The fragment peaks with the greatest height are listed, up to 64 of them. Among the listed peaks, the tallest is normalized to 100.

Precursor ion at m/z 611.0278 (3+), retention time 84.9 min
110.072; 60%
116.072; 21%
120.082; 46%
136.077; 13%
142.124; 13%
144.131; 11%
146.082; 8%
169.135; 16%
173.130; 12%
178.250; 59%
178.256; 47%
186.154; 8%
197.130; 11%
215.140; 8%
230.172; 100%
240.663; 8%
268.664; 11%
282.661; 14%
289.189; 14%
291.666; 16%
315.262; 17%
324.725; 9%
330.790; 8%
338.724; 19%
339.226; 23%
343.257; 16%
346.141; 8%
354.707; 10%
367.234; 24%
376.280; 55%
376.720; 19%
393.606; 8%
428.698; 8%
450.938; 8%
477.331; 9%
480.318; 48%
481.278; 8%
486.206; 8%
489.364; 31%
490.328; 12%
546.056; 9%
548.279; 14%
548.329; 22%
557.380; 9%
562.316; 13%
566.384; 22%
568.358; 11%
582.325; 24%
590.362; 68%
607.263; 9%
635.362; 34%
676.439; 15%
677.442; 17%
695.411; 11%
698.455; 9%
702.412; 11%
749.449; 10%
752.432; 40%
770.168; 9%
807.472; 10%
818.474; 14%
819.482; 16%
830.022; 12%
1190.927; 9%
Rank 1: [TMT6plex]-HNTIGLFGGTDIK[TMT6plex]
Reliability: almost certain
Cleavages seen: 8 of 12
Protein: Uncharacterized protein (Dhaf_0992, B8FYG5)
Protein's organism: Desulfitobacterium hafniense
Order not shown by the fragments: L6-F7, G8-D11
Ion assignments:
  110.072 H immonium
  120.082 F immonium
  230.172 cleaved tag
  282.661 b3-H2O(2+)
  291.666 b3(2+)
  367.234 b1
  376.280 y1
  376.720 b5(2+)
  450.938 y11(3+)
  481.278 b2
  489.364 y2
  582.325 b3
  695.411 b4
  752.432 b5
  819.482 y6

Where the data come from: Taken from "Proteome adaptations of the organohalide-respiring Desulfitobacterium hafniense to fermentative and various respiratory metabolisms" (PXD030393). The biological material was derived from Desulfitobacterium hafniense DCB-2. Sample conditions: strain: DCB-2; material: cells; extract: OFF-Gel peptide fraction; fraction: 09. Proteins were digested with trypsin. Fragmentation: HCD; instrument: Orbitrap Fusion Lumos.